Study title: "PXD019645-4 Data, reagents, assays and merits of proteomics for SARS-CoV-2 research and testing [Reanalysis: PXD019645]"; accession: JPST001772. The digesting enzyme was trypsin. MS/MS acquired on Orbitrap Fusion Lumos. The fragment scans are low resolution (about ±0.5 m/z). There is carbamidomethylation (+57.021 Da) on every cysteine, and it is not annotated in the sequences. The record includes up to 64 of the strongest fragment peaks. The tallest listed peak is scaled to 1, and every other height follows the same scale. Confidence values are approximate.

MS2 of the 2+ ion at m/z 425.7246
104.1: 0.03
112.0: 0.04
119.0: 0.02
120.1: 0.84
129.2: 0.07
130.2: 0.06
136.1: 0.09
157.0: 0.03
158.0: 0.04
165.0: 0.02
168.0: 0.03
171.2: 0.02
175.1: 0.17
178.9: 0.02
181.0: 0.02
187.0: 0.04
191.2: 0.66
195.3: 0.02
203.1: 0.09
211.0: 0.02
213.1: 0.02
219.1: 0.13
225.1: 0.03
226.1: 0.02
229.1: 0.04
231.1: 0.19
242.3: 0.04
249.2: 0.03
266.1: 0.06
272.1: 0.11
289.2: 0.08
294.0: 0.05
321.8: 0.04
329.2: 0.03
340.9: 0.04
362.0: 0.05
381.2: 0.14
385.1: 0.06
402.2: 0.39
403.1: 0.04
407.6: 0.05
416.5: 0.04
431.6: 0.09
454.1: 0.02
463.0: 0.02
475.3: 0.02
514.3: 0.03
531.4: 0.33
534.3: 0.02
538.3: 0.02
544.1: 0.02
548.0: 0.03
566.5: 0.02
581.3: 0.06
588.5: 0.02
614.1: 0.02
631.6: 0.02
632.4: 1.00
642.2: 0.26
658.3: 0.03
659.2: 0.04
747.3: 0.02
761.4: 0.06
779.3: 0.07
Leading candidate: AFTEINR
Match confidence: very strong
Elemental formula: C37H59N11O12
Backbone bonds with an ion: 5 of 6
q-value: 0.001
Observed mass: 849.435 Da
Stretches of unproven order: A1-F2
What each peak is:
120.1	F immonium
175.1	y1
191.2	a2
219.1	b2
266.1	y4²⁺
272.1	y2-NH3
289.2	y2
381.2	y6-H2O²⁺
402.2	y3
403.1	y3 isotope
514.3	y4-NH3
531.4	y4
632.4	y5
658.3	b6-H2O
761.4	y6-H2O